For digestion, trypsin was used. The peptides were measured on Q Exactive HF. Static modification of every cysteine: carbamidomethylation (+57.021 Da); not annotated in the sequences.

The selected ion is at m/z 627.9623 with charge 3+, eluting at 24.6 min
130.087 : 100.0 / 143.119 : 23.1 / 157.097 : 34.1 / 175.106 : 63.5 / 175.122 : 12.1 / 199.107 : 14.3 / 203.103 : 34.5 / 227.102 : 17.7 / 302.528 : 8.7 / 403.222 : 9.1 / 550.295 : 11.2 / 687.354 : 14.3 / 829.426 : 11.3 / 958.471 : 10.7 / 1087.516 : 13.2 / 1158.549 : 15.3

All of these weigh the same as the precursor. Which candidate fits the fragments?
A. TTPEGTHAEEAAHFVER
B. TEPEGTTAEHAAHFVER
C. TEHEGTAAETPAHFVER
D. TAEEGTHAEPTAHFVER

A, peptide TTPEGTHAEEAAHFVER.

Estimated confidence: very high, 99%
Assignments: y1 at 175.122, y3 at 403.222, y4 at 550.295, y5 at 687.354, y7 at 829.426, y8 at 958.471, y9 at 1087.516, y10 at 1158.549, b2 at 203.103, a2 at 175.106, int TP at 199.107, int PE at 227.102